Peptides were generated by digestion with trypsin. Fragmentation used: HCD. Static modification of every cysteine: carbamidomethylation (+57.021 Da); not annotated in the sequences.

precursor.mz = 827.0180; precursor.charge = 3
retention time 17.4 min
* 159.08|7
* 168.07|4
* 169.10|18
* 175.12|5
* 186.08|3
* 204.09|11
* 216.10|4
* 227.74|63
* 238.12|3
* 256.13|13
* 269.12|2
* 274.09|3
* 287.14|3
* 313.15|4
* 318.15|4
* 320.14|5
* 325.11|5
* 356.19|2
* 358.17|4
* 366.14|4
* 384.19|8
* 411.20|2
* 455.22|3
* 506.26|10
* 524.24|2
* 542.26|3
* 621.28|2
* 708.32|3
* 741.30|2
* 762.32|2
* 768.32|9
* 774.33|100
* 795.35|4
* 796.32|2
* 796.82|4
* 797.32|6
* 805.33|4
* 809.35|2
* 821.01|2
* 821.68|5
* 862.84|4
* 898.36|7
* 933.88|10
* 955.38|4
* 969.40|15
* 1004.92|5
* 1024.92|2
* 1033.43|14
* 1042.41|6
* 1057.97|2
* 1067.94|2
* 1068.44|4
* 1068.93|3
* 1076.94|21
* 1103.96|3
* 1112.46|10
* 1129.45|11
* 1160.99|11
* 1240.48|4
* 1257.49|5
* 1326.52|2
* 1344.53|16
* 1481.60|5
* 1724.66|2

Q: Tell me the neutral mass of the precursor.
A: 2478.032 Da, obtained as 3 × (m/z − 1.00728).

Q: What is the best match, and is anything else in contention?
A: SAPASGAAAADQHSQSSCSSDTTER (high, 99%)

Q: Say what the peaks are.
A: {"159.08": "b2", "169.10": "int(AP)", "175.12": "y1", "216.10": "int(SQ)", "238.12": "b3-H2O", "256.13": "b3", "287.14": "y2-NH3", "313.15": "int(PASG)", "384.19": "int(PASGA)", "455.22": "int(PASGAA)", "506.26": "y4", "524.24": "b7-H2O", "542.26": "b7", "621.28": "y5", "708.32": "y6", "741.30": "y13^2", "774.33": "y23^3", "795.35": "y7", "796.32": "y14-H2O^2", "796.82": "y14-NH3^2", "797.32": "y14-NH3^2 isotope", "805.33": "y14^2", "821.01": "prec-H2O^3", "862.84": "y15^2", "898.36": "y16^2", "933.88": "y17^2", "955.38": "y8", "969.40": "y18^2", "1004.92": "y19^2", "1024.92": "y20-NH3^2", "1033.43": "y20^2", "1042.41": "y9", "1067.94": "y21-H2O^2", "1068.44": "y21-H2O^2 isotope", "1076.94": "y21^2", "1112.46": "y22^2", "1129.45": "y10", "1160.99": "y23^2", "1240.48": "y11-NH3", "1257.49": "y11", "1326.52": "y12-H2O", "1344.53": "y12", "1481.60": "y13"}